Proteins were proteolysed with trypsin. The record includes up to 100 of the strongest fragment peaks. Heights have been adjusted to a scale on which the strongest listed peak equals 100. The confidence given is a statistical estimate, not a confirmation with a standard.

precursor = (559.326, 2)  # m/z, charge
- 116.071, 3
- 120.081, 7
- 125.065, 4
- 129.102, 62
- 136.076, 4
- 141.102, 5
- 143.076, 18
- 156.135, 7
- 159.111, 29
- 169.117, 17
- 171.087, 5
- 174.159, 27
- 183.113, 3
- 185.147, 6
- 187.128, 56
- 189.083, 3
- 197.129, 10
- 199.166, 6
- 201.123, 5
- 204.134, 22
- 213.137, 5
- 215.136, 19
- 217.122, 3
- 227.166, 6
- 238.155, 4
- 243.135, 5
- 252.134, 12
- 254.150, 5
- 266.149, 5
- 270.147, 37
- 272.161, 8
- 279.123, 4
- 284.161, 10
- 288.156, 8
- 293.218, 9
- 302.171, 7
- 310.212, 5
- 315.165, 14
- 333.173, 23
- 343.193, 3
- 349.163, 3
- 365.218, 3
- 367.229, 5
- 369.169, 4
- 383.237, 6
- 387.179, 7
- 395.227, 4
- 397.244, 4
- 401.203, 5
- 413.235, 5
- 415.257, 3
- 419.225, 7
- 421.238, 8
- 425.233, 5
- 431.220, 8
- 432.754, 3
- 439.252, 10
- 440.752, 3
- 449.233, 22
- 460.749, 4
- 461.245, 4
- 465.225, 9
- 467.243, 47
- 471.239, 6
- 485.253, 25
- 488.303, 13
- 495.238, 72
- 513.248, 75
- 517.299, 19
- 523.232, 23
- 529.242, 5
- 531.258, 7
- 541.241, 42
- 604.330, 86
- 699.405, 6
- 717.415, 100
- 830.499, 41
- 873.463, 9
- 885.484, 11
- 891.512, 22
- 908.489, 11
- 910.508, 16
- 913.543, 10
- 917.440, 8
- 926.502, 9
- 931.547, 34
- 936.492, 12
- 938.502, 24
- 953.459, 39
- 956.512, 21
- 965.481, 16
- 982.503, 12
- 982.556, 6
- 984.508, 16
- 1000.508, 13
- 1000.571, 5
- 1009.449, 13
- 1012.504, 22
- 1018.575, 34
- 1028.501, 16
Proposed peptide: VSTLLSALEGK [99%]
Calculated mass: 1116.6390 Da | Intensity explained: 35% | Bond coverage: 7 of 10 | Neutral mass: 1116.637 Da
Identified fragments:
y2: 204.134
y5: 517.299
y6: 604.330
y7: 717.415
y8: 830.499
y9: 931.547
y10: 1018.575
b3: 288.156
y1-H2O: 129.102
y3-H2O: 315.165
y7-H2O: 699.405
y9-H2O: 913.543
y10-H2O: 1000.571
b3-H2O: 270.147
a2: 159.111
internal LSA-H2O: 254.150
internal LSA: 272.161
internal STL-H2O: 284.161
internal STL: 302.171
internal SALE: 401.203
internal STLL: 415.257